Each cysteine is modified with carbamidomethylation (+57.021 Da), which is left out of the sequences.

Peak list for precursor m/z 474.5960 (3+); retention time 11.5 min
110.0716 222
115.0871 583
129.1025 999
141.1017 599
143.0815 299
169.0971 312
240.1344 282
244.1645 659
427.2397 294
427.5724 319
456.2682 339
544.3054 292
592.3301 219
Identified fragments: 244.1645 = y2 | 544.3054 = y6 | 456.2682 = y10 2+ | 427.2397 = y14 3+ | 143.0815 = b2 | 240.1344 = b3 | 129.1025 = y1-H2O | 115.0871 = a2 | 141.1017 = internal-AP-CO | 169.0971 = internal-AP | 427.5724 = y14 3+ iso1
Peptide: AAPAAEAPAKSAAAPK 0.90
Mods: none | Molecular formula: C62H104N18O20 | Precursor error: -0.9 ppm | Share of listed intensity explained: 92% | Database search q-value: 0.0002 | Source protein: Esterase lipase family protein FzeB (fzeB, A0A0H3CDE1) | Position in protein: 337-352 | Measured neutral mass: 1420.766 Da | Order not fixed by the main ion series: A4-E6, A7-K10, S11-A14, P15-K16

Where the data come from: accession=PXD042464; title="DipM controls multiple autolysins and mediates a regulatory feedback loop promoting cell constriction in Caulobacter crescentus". Sample organism: Caulobacter vibrioides. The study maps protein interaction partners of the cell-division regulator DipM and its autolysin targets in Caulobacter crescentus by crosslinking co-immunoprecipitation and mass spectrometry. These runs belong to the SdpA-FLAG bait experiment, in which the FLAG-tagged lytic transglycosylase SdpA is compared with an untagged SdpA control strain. Recorded for this sample: strain: NA1000 derivative; material: cells; extract: anti-FLAG co-immunoprecipitation after formaldehyde crosslinking. Digestion: trypsin. Precursors were fragmented using HCD; instrument: Q Exactive Plus.